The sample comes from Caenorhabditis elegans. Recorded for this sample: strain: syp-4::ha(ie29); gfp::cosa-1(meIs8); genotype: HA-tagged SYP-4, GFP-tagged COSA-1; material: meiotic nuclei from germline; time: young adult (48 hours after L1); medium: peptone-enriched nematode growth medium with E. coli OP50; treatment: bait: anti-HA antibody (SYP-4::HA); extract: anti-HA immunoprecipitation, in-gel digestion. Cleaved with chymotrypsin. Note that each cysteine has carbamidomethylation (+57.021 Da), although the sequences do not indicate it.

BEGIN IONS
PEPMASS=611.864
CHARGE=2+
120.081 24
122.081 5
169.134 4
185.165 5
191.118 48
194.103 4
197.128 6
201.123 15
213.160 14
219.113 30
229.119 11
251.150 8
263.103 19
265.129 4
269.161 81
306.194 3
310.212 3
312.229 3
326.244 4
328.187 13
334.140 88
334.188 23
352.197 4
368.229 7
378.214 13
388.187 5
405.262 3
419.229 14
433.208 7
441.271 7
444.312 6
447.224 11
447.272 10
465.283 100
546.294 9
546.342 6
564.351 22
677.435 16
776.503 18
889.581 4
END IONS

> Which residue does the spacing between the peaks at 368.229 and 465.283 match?
Gap: 97.054 | Match: proline (P) | Residue mass: 97.053

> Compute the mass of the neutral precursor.
1221.713 Da. Working: subtract the proton mass 1.00728 from the m/z, then multiply by 2.

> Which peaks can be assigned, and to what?
269.161: y2, 368.229: y3, 465.283: y4, 564.351: y5, 677.435: y6, 776.503: y7, 889.581: y8, 219.113: b2, 334.140: b3, 447.224: b4, 546.294: b5, 251.150: y2-H2O, 447.272: y4-H2O, 191.118: a2, 419.229: a4, 169.134: VP-CO internal, 185.165: IV-CO internal, 197.128: VP internal, 201.123: DI-CO internal, 213.160: IV internal, 229.119: DI internal, 263.103: FD internal, 310.212: LVP internal, 312.229: VLV internal, 326.244: IVL internal, 328.187: DIV internal, 334.188: PVH internal, 441.271: DIVL internal, 120.081: imm F

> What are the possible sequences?
AFDIVLVPVHL
Estimated confidence: 0.99

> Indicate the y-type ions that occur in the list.
y2, y3, y4, y5, y6, y7 and y8.

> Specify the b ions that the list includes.
b2, b3, b4 and b5.

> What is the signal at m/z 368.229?
The ion y3 gives the peak at m/z 368.229; it corresponds to the last 3 residues (VHL), charge 1+.

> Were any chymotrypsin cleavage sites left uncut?
The missed-cleavage count is 2, with no cut after F2 and L6.